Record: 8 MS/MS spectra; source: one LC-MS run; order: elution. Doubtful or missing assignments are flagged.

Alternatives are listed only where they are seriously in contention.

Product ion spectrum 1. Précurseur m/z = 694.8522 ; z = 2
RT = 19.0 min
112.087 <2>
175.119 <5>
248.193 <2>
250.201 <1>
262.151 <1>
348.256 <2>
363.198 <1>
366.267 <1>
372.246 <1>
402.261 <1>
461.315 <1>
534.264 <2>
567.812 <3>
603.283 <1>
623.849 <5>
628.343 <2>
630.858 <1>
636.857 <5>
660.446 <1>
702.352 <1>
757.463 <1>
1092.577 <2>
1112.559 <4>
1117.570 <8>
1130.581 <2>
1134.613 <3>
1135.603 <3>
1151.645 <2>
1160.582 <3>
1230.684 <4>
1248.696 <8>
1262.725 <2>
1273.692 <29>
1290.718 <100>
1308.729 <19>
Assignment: (+304.21)-QRVS(+79.97)GNTSR
Confidence: probable
Lower-ranked matches: none in contention
Calculated mass: 1387.6894 Da; Order not fixed by the main ion series: Q1-S4, G5-N6
Peak annotations:
112.09 → imm(R-NH3)
175.12 → y1
262.15 → y2
363.20 → y3
534.26 → y5
603.28 → y6-H3PO4
660.45 → a3
702.35 → y7-H3PO4
757.46 → b4-H3PO4

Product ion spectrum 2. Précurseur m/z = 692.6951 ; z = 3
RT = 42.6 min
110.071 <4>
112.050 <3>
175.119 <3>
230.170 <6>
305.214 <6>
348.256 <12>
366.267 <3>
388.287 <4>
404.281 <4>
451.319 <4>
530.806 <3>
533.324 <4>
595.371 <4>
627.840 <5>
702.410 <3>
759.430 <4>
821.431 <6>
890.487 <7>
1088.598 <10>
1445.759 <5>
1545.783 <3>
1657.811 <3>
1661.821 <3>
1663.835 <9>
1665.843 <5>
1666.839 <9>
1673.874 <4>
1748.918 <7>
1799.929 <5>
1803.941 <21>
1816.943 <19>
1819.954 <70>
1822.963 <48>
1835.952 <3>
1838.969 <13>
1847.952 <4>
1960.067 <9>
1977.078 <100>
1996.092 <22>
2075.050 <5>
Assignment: (+304.21)-VESRPTNPS(+79.97)EGSK(+304.21)
Confidence: probable
Lower-ranked matches: none in contention
Calculated mass: 2075.0545 Da; Order not fixed by the main ion series: S3-N7, P8-E10, G11-S12
Peak annotations:
305.21 → tag ion
404.28 → b1
451.32 → y1
533.32 → b2
595.37 → y3
627.84 → b9-H3PO4^2
759.43 → b4-NH3
890.49 → y6-H3PO4
1088.60 → b7
1445.76 → y11-H3PO4

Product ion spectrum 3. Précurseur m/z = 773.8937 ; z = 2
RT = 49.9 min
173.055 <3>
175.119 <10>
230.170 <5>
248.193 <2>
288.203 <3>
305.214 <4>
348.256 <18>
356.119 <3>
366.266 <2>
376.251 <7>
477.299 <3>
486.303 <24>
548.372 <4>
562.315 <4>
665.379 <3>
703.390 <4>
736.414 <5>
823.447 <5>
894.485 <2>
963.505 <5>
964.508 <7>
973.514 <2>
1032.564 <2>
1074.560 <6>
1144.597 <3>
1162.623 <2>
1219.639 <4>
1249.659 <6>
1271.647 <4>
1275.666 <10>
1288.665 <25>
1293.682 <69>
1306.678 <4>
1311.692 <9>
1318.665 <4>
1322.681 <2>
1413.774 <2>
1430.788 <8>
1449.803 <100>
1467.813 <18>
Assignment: (+304.21)-ATTSASAS(+79.97)PTLR
Confidence: confident
Lower-ranked matches: none in contention
Calculated mass: 1545.7724 Da; Order not fixed by the main ion series: T3-S4, P9-T10
Peak annotations:
175.12 → y1
288.20 → y2
305.21 → tag ion
348.26 → a1
376.25 → b1
477.30 → b2
486.30 → y4
665.38 → b4
736.41 → b5
823.45 → b6
894.49 → b7
963.51 → b8-H3PO4

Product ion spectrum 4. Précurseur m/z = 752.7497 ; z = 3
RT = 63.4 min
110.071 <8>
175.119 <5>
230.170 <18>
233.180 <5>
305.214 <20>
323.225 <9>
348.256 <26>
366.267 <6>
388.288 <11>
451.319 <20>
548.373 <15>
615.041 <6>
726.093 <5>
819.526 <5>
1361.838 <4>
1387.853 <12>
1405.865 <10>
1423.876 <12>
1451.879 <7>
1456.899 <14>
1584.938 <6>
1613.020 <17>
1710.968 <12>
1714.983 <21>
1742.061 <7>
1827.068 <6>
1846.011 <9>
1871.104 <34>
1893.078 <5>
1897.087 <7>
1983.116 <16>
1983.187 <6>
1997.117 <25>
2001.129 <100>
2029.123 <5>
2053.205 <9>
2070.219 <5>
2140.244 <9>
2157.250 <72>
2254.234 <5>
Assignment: (+304.21)-K(+304.21)LNK(+304.21)TDEEIS(+79.97)S
Confidence: probable
Lower-ranked matches: none in contention
Calculated mass: 2255.2232 Da; Order not fixed by the main ion series: K1-D6, I9-S11
Peak annotations:
305.21 → tag ion
1613.02 → b6
1742.06 → b7
1871.10 → b8
2053.21 → b10-H3PO4

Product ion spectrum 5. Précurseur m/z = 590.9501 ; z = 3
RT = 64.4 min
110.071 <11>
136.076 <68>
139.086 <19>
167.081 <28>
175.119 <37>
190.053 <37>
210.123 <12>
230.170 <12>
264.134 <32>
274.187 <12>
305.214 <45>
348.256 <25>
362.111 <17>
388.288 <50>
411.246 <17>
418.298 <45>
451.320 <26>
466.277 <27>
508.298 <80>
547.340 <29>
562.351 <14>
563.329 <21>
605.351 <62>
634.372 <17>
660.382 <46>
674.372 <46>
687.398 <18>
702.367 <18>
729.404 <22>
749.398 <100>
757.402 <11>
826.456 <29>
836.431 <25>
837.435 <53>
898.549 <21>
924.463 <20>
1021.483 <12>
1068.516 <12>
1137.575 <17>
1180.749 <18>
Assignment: (+304.21)-LESDSYS(+79.97)PPHVR
Confidence: confident
Lower-ranked matches: none in contention
Calculated mass: 1769.8310 Da; Order not fixed by the main ion series: Y6-S7
Peak annotations:
110.07 → imm(H)
136.08 → imm(Y)
175.12 → y1
274.19 → y2
305.21 → tag ion
362.11 → internal S(+79.97)PP
411.25 → y3
418.30 → b1
508.30 → y4
547.34 → b2
605.35 → y5
634.37 → b3
674.37 → y6-H3PO4
749.40 → b4
836.43 → b5
837.44 → y7-H3PO4
924.46 → y8-H3PO4
1068.52 → b7-H3PO4

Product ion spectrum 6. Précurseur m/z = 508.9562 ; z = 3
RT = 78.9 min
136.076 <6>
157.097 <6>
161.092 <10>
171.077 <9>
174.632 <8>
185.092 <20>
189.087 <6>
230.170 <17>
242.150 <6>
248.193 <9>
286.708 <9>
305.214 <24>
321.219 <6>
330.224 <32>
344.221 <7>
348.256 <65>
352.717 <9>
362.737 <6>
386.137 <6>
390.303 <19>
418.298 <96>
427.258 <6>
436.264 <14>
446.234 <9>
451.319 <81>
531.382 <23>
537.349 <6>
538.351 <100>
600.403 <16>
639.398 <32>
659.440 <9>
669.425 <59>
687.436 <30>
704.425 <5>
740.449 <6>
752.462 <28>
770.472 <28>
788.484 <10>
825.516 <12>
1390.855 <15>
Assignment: (+304.21)-ILS(+79.97)STTSK(+304.21)
Confidence: likely
Lower-ranked matches: (+304.21)-ILSS(+79.97)TTSK(+304.21) (unlikely)
Peak annotations for the first candidate:
161.09 → internal ST-CO
171.08 → internal ST-H2O
189.09 → internal ST
305.21 → tag ion
390.30 → a1
418.30 → b1
451.32 → y1
531.38 → b2
538.35 → y2
600.40 → b3-H3PO4
639.40 → y3
687.44 → b4-H3PO4
740.45 → y4
788.48 → b5-H3PO4

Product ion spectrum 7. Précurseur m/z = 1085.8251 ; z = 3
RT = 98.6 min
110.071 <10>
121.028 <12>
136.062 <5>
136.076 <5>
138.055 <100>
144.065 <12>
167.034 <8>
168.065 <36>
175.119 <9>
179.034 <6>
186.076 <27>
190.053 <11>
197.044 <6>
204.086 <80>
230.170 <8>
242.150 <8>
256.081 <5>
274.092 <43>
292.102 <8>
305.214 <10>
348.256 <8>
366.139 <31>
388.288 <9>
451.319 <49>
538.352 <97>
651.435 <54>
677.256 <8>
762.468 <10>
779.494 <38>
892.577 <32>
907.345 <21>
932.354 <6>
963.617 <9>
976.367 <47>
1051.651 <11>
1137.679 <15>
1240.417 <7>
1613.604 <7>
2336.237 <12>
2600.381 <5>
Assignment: (+42.01)-M(+15.99)EDSRETS(+79.97)PSSNNSSEELSSALQLSK(+304.21)
Confidence: likely
Lower-ranked matches: none in contention
Peak annotations:
190.05 → b1
242.15 → internal LQ
305.21 → tag ion
451.32 → y1
538.35 → y2
651.44 → y3
677.26 → b5
762.47 → y4-NH3
779.49 → y4
892.58 → y5
907.35 → b7
963.62 → y6
976.37 → b8-H3PO4
1137.68 → y8
1240.42 → b10-H2O

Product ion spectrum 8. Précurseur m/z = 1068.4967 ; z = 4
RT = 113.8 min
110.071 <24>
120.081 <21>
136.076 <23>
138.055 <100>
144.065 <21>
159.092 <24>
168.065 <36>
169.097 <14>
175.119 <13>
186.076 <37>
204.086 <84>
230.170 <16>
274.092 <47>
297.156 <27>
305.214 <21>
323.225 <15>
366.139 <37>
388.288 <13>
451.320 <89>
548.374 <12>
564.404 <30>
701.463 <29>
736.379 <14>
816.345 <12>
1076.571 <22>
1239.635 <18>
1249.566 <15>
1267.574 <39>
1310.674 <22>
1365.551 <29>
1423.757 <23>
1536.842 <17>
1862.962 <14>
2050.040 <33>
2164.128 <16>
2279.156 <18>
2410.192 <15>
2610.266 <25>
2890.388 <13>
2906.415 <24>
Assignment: (+304.21)-S(+79.97)STSSWSEEPAQSNMDISTGHMILAYMEDHLK(+304.21)
Confidence: unlikely
Lower-ranked matches: (+304.21)-SS(+79.97)TSSWSEEPAQSNMDISTGHMILAYMEDHLK(+304.21) (unlikely); (+304.21)-SST(+79.97)SSWSEEPAQSNMDISTGHMILAYMEDHLK(+304.21) (unlikely); (+304.21)-SSTS(+79.97)SWSEEPAQSNMDISTGHMILAYMEDHLK(+304.21) (unlikely)
Peak annotations for the first candidate:
110.07 → imm(H)
136.08 → imm(Y)
159.09 → imm(W)
169.10 → internal PA
297.16 → internal PAQ
305.21 → tag ion
451.32 → y1
564.40 → y2
701.46 → y3
736.38 → b5-H3PO4
816.35 → b5-H2O
1076.57 → y6
1239.64 → y7
1267.57 → b9-H3PO4
1310.67 → y8
1365.55 → b9
1423.76 → y9
1536.84 → y10
2050.04 → y15
2610.27 → y20
2906.42 → y23

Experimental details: The sample was taken from Rattus norvegicus. Conditions of this sample: material: hippocampus; time: aged (70 weeks old at start); extract: phosphopeptide enrichment; tmt mix: ethanol gavage and water gavage rats; fraction: 5. enzyme=trypsin. These spectra were measured on Q Exactive HF.